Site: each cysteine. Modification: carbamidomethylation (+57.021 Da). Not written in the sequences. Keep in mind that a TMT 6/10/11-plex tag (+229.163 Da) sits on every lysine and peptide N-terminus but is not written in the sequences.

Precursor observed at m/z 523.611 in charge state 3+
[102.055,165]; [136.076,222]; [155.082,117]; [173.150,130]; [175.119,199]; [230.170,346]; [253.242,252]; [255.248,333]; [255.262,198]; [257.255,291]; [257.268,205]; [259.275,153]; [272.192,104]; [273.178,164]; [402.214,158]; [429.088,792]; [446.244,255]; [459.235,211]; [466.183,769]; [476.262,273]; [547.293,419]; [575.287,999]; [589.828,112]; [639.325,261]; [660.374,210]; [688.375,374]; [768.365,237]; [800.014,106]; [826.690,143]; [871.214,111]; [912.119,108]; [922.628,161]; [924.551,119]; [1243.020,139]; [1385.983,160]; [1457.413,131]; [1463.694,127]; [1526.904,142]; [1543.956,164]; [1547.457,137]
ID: TDEIIEYGPFR (near certain)
Mods: only the fixed ones
Monoisotopic mass: 1567.8085 Da
Intensity explained: 45%
Bond coverage: 7 of 10
Precursor neutral mass: 1567.811 Da
Residues whose order the peaks leave open: T1-D2, G8-F10
Explained peaks:
[102.055,165] = Imm-E; [136.076,222] = Imm-Y; [155.082,117] = none; [173.150,130] = none; [175.119,199] = y1; [230.170,346] = intact tag; [253.242,252] = none; [255.248,333] = none; [255.262,198] = none; [257.255,291] = none; [257.268,205] = none; [259.275,153] = none; [272.192,104] = none; [273.178,164] = none; [402.214,158] = y3-NH3; [429.088,792] = none; [446.244,255] = b2; [459.235,211] = y4-NH3; [466.183,769] = none; [476.262,273] = y4; [547.293,419] = a3; [575.287,999] = b3; [589.828,112] = none; [639.325,261] = y5; [660.374,210] = a4; [688.375,374] = b4; [768.365,237] = y6; [800.014,106] = none; [826.690,143] = none; [871.214,111] = none; [912.119,108] = none; [922.628,161] = none; [924.551,119] = none; [1243.020,139] = none; [1385.983,160] = none; [1457.413,131] = none; [1463.694,127] = none; [1526.904,142] = none; [1543.956,164] = none; [1547.457,137] = none

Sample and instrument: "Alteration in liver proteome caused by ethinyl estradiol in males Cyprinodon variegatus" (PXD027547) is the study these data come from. The sample under study is from Cyprinodon variegatus. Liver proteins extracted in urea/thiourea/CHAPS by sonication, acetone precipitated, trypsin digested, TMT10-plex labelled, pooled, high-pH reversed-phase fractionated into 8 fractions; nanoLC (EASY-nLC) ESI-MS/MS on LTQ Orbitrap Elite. The sample: run type: fraction series; material: liver; sex: male; TMT mix: 5 ethinyl estradiol 100 ng/L pools and 5 solvent control (DMSO) pools; time: 7 days exposure. Proteins were subjected to digestion with trypsin. The mass spectrometer used for acquisition was LTQ Orbitrap Elite.